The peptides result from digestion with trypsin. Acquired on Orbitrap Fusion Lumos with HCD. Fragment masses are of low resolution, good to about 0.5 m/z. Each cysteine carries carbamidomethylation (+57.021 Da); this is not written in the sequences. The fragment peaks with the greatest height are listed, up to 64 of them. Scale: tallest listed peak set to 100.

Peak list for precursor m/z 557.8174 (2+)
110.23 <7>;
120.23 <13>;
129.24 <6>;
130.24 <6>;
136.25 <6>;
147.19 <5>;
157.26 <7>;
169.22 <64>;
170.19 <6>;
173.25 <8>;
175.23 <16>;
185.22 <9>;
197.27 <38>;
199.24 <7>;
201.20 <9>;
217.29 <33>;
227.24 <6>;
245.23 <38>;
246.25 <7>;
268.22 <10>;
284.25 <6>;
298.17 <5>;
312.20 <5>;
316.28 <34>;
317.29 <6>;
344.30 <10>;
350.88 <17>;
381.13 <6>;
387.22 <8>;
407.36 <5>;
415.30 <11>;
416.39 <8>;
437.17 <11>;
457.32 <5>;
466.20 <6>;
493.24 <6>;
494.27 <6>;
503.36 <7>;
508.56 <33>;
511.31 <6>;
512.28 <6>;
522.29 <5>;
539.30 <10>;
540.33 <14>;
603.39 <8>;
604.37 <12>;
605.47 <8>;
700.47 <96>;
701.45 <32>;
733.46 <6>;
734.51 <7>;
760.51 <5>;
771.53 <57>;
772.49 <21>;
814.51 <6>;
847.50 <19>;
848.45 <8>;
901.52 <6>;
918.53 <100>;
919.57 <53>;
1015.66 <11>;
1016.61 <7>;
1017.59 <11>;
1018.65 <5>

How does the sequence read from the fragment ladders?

Taking the precursor at m/z 557.8174 with its charge of 2+, we get a neutral mass of 1113.620 Da.

y ions: C-terminus first, starting mass water plus a proton (19.018):
y1 175.23: +156.21 = R
y 603.39: +428.16 = a gap, left open
y 700.47: +97.08 = P
y 771.53: +71.06 = A
y 918.53: +147.00 = F
y 1015.66: +97.13 = P
Whole peptide (MH+) minus the last y ion: 98.97 = V

Reading from the N-terminal end, the b series starts at a proton (1.007):
b2 197.27: +196.26 = a gap, perhaps P + V
b3 344.30: +147.03 = F
b4 415.30: +71.00 = A
b5 512.28: +96.98 = P

Combined: VPFAP(428.16 Da)R. These steps give only the mass of each gap.

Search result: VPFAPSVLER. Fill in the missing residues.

428.16 = SVLE (calculated 428.227)
The peptide's calculated mass is 1113.618 Da.

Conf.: secure
Labelled peaks: imm. F = 120.23; y1-H2O+ = 157.26; a2+ = 169.22; y1+ = 175.23; b2+ = 197.27; a3+ = 316.28; b3+ = 344.30; y6++ = 350.88; b4+ = 415.30; b5-H2O+ = 494.27; y9++ = 508.56; b5+ = 512.28; y5+ = 603.39; y6+ = 700.47; y6+ M+1 = 701.45; y7+ = 771.53; y7+ M+1 = 772.49; y8-NH3+ = 901.52; y8+ = 918.53; y8+ M+1 = 919.57; y9+ = 1015.66; y9+ M+1 = 1016.61